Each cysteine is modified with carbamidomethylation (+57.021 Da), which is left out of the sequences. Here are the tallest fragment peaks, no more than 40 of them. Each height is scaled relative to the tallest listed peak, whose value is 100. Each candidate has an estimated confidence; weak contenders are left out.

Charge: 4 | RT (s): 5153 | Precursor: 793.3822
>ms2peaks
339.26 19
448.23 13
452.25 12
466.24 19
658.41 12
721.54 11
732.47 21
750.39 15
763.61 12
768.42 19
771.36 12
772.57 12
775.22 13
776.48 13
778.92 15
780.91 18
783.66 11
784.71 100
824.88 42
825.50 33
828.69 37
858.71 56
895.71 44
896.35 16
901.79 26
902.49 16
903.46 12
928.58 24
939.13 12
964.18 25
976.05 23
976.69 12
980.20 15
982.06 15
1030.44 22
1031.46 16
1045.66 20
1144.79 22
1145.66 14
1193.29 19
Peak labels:
| m/z | ion |
|---|---|
| 466.24 | y3 |
| 763.61 | y20(3+) |
| 778.92 | y13(2+) |
| 824.88 | y22(3+) |
| 825.50 | y6 |
| 828.69 | y14(2+) |
| 858.71 | y23(3+) |
| 902.49 | b25(3+) |
| 928.58 | y16(2+) |
| 939.13 | y25(3+) |
| 980.20 | b9 |
| 982.06 | y26(3+) |
| 1045.66 | y18(2+) or b20(2+) |
| 1144.79 | y20(2+) |
| 1193.29 | y21(2+) |
First choice: QVQLETSPPTYASIVDSESGKKDEDYQR
Match probability: 99%
Modified residues: none; Precursor error: -1.7 ppm; Matched intensity: 41%; Cleavages seen: 12 of 27; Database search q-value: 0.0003; Source protein: MSP domain-containing protein (A0A8W8KJT0); Protein positions: 154-181; Species: Magallana gigas; Order not shown by the fragments: Q1-V2, L4-E5, T10-A12, S13-I14, D16-K22, D23-D25, Y26-R28

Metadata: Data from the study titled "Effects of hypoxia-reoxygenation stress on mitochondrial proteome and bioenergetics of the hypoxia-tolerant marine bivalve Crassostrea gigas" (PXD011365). The sample was obtained from Magallana gigas. Experimental condition: material: gill mitochondria; extract: phosphoprotein-enriched mitochondrial proteins. The proteins had been digested by trypsin. Frag. method: CID. Low-resolution MS/MS; allow 0.5 m/z on fragment masses.